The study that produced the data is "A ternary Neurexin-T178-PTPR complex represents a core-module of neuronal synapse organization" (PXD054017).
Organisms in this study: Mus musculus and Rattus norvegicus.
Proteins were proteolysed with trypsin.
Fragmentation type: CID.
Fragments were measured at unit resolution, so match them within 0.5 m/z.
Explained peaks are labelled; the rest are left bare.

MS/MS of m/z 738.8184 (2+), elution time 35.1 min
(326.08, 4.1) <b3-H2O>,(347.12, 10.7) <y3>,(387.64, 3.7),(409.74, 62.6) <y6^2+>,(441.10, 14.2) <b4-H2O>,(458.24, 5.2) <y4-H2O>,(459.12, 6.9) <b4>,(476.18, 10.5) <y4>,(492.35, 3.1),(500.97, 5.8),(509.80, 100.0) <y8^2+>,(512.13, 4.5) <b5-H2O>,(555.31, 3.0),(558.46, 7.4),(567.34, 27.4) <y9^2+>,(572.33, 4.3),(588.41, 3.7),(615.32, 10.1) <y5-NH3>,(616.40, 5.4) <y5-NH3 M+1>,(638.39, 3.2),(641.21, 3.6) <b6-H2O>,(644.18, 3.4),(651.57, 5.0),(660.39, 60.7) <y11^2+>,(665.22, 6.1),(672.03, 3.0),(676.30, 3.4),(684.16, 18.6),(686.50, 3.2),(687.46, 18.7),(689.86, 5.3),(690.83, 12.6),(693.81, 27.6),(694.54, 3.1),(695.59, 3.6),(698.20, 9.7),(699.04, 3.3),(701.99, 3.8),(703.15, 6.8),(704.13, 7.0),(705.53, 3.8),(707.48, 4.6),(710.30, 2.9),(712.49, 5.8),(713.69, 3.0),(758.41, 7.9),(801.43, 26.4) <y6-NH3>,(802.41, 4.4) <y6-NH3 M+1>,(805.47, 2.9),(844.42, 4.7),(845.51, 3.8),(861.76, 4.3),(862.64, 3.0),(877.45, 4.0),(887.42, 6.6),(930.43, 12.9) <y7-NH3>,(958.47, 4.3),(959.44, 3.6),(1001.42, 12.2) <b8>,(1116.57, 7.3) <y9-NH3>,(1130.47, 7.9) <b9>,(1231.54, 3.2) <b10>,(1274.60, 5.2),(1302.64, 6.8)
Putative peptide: [Formyl]-EGEDAEWRETAR (probable)
Modified residues: formylation on the N-terminus
Molecular formula: C60H89N19O25
Monoisotopic mass: 1475.6277 Da
Matched intensity: 61%
Backbone bonds with an ion: 7 of 11
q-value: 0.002
Precursor neutral mass: 1475.622 Da
Stretches of unproven order: G2-E3, A5-E6, W7-R8, A11-R12